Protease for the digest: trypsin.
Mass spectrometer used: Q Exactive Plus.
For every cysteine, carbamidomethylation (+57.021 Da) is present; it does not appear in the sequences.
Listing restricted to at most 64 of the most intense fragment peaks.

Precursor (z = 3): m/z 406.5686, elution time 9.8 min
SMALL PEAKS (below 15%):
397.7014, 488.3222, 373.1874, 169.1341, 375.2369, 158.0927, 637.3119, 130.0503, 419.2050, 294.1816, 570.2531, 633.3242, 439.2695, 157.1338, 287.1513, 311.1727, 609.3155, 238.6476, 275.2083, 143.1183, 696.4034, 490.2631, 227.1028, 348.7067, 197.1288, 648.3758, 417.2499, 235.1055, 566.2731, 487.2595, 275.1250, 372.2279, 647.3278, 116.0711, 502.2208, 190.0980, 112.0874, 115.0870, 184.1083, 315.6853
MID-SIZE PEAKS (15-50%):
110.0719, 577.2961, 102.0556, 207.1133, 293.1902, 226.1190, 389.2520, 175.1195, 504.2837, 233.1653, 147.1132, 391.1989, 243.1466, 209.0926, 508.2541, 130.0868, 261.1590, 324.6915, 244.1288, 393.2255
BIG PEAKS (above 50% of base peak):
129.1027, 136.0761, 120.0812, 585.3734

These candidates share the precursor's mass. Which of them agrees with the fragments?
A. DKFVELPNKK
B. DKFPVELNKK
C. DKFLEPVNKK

Choice C, DKFLEPVNKK.

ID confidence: confident, 99%
Fragment assignments:
ion	m/z
E immonium	102.0556
F immonium	120.0812
y1-18	129.1027
y1-17	130.0868
y1	147.1132
b2-18	226.1190
b2-17	227.1028
b2	244.1288
y2	275.2083
y5^2	293.1902
internal PVN	311.1727
y6-18^2	348.7067
y3-17	372.2279
b3-18	373.1874
y3	389.2520
b3	391.1989
internal PVNK	439.2695
b4-17	487.2595
y4	488.3222
b4	504.2837
y5	585.3734
b5	633.3242
y6-18	696.4034